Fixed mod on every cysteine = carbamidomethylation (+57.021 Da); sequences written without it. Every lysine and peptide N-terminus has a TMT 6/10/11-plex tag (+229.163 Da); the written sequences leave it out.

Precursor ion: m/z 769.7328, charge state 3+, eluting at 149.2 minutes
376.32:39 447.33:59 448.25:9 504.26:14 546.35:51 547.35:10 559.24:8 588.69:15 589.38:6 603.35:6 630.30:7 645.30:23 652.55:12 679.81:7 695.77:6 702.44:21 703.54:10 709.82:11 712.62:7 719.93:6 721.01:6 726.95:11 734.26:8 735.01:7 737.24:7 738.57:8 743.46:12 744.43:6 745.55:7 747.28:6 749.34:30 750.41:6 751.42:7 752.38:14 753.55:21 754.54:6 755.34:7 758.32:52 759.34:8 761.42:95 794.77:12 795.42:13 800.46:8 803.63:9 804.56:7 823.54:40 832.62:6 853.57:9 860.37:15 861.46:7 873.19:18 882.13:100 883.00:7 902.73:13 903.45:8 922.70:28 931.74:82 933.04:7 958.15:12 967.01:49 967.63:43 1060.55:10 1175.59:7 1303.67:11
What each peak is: 376.32: y1 | 504.26: y2 | 588.69: b8^2 | 603.35: y3 | 652.55: b9^2 | 709.82: b10^2 | 745.55: y11-H2O^2 | 800.46: b5 | 860.37: y13^2 | 902.73: b14^2 | 1175.59: b8 | 1303.67: b9
Matches:
  TQEIVDM[+15.9949]IQNDGDVQK: 0.75
Neutral mass: 2306.177 Da

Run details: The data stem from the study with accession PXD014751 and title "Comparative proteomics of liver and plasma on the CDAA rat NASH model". The sample originates from Rattus norvegicus. Conditions of this sample: strain: Han Wistar (RjHan:WI); time: 12 weeks on diet; diet: CDAA and CSAA animals mixed in one TMT plex. Proteolysis: trypsin. The peptide ions were fragmented by CID; the mass spectrometer was Orbitrap Fusion Lumos. MS2 resolution: low (0.5 m/z tolerance).